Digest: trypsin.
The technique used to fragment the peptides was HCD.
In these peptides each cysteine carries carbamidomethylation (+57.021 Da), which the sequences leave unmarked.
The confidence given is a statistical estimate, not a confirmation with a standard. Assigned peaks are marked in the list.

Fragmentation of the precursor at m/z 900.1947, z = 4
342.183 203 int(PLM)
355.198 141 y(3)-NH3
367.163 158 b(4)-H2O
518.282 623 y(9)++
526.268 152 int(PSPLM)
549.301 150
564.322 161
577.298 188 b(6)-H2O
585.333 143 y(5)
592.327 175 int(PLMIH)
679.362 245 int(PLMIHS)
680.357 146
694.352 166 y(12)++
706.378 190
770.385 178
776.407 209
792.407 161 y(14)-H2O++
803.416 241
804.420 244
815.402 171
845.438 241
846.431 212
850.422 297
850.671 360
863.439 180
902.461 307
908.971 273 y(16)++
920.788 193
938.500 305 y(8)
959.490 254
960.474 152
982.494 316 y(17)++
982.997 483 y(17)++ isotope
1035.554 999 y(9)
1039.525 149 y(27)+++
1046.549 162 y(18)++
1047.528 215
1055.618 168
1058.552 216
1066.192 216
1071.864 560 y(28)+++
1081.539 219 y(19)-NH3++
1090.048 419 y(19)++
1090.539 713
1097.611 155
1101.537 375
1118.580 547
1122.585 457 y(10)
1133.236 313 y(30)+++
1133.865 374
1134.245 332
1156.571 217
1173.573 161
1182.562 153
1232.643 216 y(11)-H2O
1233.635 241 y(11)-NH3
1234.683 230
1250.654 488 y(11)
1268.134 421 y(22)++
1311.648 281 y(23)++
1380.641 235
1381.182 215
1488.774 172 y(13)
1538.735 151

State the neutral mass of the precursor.
Using (m/z − 1.00728) × 4, the mass is 3596.750 Da.

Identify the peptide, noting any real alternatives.
EAPSPLMIHSPQMSQFQSLTHQSPPQQNVQPK
Conf.: near certain

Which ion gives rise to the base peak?
Ion: y(9). m/z: 1035.554. Corresponds to the last 9 residues (PPQQNVQPK), charge 1+.

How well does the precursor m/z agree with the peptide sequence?
theoretical_mz=900.1949; error=-0.2 ppm.

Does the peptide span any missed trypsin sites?
Missed cleavages: none.

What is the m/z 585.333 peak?
The peak at m/z 585.333 is the ion y(5), which here means the last 5 residues (NVQPK), charge 1+.